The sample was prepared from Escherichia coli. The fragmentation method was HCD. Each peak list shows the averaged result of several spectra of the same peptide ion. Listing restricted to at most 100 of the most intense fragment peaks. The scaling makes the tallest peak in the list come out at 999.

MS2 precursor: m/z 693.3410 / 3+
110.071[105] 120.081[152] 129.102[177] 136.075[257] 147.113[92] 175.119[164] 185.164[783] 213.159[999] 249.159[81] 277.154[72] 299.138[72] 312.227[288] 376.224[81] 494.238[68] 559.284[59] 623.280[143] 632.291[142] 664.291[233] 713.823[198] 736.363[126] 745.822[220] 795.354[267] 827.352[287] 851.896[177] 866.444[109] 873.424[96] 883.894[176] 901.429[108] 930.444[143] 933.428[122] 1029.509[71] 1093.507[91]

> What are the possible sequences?
VLVLYYSM(+15.99)YGHIETM(+15.99)AR
Assignment confidence: 0.99

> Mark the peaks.
110.07	immonium H
136.08	immonium Y
175.12	y1
185.16	a2
213.16	b2
249.16	internal-LY-CO
277.15	internal-LY
312.23	b3
376.22	internal-VLY
494.24	y4
559.28	y5-CH4SO
623.28	y5
632.29	y11-CH4SO²⁺
664.29	y11²⁺
713.82	y12-CH4SO²⁺
736.36	y6
745.82	y12²⁺
795.35	y13-CH4SO²⁺
827.35	y13²⁺
851.90	y14-CH4SO²⁺
866.44	y8-CH4SO
873.42	y7
883.89	y14²⁺
901.43	y15-CH4SO²⁺
930.44	y8
933.43	y15²⁺
1029.51	y9-CH4SO
1093.51	y9

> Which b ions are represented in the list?
b2 and b3.